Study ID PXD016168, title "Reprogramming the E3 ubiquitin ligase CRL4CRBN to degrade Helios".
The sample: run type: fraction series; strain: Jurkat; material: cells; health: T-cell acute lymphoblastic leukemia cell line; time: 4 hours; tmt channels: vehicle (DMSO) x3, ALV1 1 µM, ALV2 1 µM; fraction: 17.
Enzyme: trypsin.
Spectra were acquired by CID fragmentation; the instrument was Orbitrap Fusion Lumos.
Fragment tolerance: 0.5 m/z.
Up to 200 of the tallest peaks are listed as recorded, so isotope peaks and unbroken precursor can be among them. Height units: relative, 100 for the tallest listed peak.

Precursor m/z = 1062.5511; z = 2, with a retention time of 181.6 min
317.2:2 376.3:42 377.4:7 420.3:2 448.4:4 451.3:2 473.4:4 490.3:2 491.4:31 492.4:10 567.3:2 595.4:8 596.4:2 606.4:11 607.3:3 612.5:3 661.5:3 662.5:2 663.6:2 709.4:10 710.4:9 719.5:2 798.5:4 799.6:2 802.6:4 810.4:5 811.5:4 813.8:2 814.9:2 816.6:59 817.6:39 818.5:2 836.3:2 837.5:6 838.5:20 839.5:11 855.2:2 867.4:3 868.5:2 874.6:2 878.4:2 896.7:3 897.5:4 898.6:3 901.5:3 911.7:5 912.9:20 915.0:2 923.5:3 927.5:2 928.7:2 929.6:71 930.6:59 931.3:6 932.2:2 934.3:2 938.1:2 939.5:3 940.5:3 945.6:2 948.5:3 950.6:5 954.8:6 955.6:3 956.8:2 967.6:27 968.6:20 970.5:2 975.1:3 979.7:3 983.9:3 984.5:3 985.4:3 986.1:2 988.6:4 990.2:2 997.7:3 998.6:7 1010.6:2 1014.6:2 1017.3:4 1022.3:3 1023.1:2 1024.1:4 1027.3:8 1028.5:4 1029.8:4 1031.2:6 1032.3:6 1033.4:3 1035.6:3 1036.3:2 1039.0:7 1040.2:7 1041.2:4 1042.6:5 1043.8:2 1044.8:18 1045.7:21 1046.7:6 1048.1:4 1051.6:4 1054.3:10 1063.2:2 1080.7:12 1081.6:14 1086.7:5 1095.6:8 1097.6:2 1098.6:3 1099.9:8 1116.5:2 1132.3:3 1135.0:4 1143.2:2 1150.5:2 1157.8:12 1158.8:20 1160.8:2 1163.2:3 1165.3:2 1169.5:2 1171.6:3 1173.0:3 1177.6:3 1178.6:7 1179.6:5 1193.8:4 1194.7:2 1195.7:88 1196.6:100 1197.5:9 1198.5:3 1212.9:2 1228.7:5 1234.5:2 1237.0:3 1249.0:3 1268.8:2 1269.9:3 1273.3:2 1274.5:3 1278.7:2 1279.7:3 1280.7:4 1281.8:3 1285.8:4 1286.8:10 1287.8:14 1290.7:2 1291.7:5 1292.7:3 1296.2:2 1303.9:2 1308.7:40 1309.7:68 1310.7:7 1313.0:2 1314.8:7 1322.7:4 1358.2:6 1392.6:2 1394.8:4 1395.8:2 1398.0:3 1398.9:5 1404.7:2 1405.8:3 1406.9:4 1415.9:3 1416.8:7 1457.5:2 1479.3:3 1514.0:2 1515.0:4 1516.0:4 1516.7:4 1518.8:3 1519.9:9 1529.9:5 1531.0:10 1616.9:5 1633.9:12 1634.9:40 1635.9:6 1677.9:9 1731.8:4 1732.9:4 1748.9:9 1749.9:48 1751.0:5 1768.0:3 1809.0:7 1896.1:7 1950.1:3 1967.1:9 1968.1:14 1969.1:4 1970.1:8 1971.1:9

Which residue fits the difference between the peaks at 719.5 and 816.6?
The gap is 97.1, which matches proline (P), residue mass 97.1.

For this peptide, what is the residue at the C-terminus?
Lysine, written K.

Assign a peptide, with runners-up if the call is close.
[+229.1629]-SMFNEELDLPIDDK[+229.1629]
Estimated confidence: 0.99

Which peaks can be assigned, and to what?
b1: 317.2
y1: 376.3
y1 isotope: 377.4
a2: 420.3
b2: 448.4
y2: 491.4
y2 isotope: 492.4
a3: 567.3
b3: 595.4
b3 isotope: 596.4
y3: 606.4
y3 isotope: 607.3
b4: 709.4
y4: 719.5
y5-H2O: 798.5
y5: 816.6
y5 isotope: 817.6
b5: 838.5
b5 isotope: 839.5
y6: 929.6
a6: 939.5
b6-NH3: 950.6
b6: 967.6
b6 isotope: 968.6
y7: 1044.8
b7: 1080.7
y8: 1157.8
b8-H2O: 1177.6
b8-NH3: 1178.6
b8-NH3 isotope: 1179.6
b8: 1195.7
y9-H2O: 1268.8
y9: 1286.8
b9-H2O: 1290.7
b9-NH3: 1291.7
b9-NH3 isotope: 1292.7
b9: 1308.7
b10: 1405.8
b10 isotope: 1406.9
y10: 1415.9
b11: 1518.8
y11: 1529.9
b12-NH3: 1616.9
b12: 1633.9
b13: 1748.9